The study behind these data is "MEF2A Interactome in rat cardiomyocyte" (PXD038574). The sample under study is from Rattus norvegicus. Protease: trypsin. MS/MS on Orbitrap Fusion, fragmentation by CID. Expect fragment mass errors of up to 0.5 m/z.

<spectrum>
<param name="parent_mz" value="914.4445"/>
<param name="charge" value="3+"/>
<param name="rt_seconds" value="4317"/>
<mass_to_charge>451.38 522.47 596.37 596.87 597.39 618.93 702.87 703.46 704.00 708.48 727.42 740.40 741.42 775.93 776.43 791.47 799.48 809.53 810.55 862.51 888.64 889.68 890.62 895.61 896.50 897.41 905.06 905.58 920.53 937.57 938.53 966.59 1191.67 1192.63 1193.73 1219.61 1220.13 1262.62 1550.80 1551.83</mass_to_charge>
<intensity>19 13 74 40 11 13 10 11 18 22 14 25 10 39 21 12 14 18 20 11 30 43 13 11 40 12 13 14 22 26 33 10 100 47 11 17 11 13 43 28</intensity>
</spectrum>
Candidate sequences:
#1 (+304.21)-AGEASAESTGAADGAPQEEGEAK(+304.21)	0.90
Calculated mass: 2740.3249 Da
Precursor error: -4.8 ppm
Intensity explained: 55%
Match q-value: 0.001
From protein: Brain acid soluble protein 1 (Basp1, Q05175)
Taxon: Rattus norvegicus
Order not fixed by the main ion series: A1-A6, S8-A11, A12-G14, P16-Q17, G20-E21
Peak annotations:
m/z 451.38: y1
m/z 522.47: y2
m/z 708.48: y4
m/z 966.59: y6
m/z 1191.67: y8
m/z 596.37: y8++
m/z 1262.62: y9
m/z 791.47: b6
m/z 920.53: b7
m/z 618.93: b11++
m/z 740.40: b14++
m/z 1550.80: b15
m/z 775.93: b15++
m/z 888.64: b17++
m/z 702.87: b13-H2O++
m/z 1192.63: y8 13C
m/z 1551.83: b15 13C